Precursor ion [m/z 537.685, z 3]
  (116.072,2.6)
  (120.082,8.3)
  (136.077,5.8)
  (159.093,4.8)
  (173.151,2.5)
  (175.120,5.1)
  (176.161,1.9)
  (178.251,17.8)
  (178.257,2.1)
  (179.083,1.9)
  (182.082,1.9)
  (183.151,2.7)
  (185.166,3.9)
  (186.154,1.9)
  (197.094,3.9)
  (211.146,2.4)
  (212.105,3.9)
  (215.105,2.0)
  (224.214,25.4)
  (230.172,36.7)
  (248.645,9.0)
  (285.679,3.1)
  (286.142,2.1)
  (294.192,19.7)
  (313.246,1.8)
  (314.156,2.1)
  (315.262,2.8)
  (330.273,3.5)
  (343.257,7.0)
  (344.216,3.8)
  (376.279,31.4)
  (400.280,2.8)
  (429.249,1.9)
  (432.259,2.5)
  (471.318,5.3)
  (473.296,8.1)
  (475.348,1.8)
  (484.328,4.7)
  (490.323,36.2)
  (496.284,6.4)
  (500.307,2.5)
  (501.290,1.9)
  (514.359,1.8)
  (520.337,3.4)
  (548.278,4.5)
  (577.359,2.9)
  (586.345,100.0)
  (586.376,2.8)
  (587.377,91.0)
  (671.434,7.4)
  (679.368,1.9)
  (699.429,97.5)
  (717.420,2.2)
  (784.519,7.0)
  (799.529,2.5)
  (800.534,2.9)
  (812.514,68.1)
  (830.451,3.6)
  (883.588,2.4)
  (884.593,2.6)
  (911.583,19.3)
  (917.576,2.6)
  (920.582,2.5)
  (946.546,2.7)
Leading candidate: [+229.1629]-LGADIIVLPNK[+229.1629]
Reliability: very high
Monoisotopic mass: 1610.0173 Da; From protein: ABC3 transporter permease C-terminal domain-containing protein (Dhaf_3474, B8FQ31); Protein positions: 51-61; Species: Desulfitobacterium hafniense; Measured neutral mass: 1610.033 Da
Annotated peaks: {"y1 +K[+229.1629]": 376.279, "y2 +N": 490.323, "y3 +P": 587.377, "y3²⁺": 294.192, "y5 +VL": 799.529, "b1 +[+229.1629]-L": 343.257, "b2 +G": 400.280, "b3 +A": 471.318, "b4 +D": 586.345, "b5 +I": 699.429, "b6 +I": 812.514, "b7 +V": 911.583, "y2-NH3": 473.296, "y3-NH3²⁺": 285.679, "a1": 315.262, "a5": 671.434, "a6": 784.519, "a7": 883.588, "int. LP-CO": 183.151, "int. LP": 211.146, "int. PN": 212.105, "tag ion": 230.172, "a7+i": 884.593}

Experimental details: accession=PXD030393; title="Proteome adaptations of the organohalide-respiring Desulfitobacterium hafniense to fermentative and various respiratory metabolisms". Sample from Desulfitobacterium hafniense DCB-2. Conditions of this sample: strain: DCB-2; material: cells; extract: OFF-Gel peptide fraction; fraction: 07. The proteins had been digested by trypsin. Precursors were fragmented using HCD; instrument: Orbitrap Fusion Lumos.